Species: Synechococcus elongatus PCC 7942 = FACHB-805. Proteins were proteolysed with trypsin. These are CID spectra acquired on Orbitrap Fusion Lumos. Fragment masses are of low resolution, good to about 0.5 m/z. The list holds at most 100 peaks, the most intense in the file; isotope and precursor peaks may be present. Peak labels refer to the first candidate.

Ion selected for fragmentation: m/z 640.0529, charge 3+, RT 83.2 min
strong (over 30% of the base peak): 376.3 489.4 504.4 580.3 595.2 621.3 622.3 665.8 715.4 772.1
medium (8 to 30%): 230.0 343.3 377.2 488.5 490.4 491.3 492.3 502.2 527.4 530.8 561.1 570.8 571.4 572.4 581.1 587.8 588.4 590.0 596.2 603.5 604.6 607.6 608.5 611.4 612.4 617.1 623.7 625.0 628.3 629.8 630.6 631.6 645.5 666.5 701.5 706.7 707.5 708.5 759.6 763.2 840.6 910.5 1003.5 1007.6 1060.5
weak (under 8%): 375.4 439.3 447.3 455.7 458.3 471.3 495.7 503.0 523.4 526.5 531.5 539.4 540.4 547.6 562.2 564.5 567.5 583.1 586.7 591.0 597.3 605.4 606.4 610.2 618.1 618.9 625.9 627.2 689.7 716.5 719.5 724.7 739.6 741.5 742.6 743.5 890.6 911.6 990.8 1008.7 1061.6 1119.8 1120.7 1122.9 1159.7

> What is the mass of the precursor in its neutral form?
That works out to 1917.137 Da: (m/z − 1.00728) × 3.

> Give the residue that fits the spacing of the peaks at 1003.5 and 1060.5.
Measured gap 57.0 versus residue mass 57.0: a match to glycine (G).

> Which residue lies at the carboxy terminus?
K, that is, lysine.

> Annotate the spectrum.
376.3 = y1; 489.4 = y2; 588.4 = y3; 645.5 = y4; 759.6 = y5; 458.3 = y7^2+; 343.3 = b1; 890.6 = b6; 1003.5 = b7; 502.2 = b7^2+; 1060.5 = b8; 530.8 = b8^2+; 1159.7 = b9; 580.3 = b9^2+; 665.8 = b11^2+; 715.4 = b12^2+; 772.1 = b13^2+; 471.3 = y2-18; 741.5 = y5-18; 840.6 = y6-18; 763.2 = b13-18^2+; 377.2 = y1 isotope; 490.4 = y2 isotope; 1061.6 = b8 isotope

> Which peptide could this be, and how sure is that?
(tmt)-LTM(ox)ADLLGVNGVLK(tmt)
Estimated probability: 99%
Close rivals: -